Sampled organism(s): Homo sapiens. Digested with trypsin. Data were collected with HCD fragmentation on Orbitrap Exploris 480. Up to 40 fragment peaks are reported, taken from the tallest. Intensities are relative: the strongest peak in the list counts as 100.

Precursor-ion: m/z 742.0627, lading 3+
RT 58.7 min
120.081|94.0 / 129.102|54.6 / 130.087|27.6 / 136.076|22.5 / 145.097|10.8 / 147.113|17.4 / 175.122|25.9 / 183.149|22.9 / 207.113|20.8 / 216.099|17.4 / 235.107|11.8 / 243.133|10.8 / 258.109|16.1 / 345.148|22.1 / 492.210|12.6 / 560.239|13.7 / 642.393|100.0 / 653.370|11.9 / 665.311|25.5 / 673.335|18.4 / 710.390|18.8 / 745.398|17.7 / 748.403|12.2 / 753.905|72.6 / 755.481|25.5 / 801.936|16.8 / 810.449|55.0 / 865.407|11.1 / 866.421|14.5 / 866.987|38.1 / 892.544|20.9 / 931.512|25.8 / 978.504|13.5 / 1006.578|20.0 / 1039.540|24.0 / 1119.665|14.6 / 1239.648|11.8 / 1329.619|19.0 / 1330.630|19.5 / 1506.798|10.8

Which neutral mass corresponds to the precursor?
With 1.00728 as the proton mass, (m/z − 1.00728) × 3 = 2223.166 Da.

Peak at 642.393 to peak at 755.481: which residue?
Peak-to-peak difference 113.088; matches leucine or isoleucine (L/I), residue mass 113.084.

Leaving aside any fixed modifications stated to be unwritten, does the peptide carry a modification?
No, there is none to report.

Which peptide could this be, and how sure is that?
#1 FSQELLSNGELNHLPLKER, 0.99

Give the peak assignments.
imm(F) 120.081
y1 175.122
a2 207.113
internal SQ 216.099
b2 235.107
internal EL 243.133
internal QE 258.109
b4 492.210
y5 642.393
y11++ 653.370
y12++ 710.390
y13-NH3++ 745.398
y13++ 753.905
y6 755.481
y14-NH3++ 801.936
y14++ 810.449
y15++ 866.987
y7 892.544
y16++ 931.512
y8 1006.578
y9 1119.665
y13 1506.798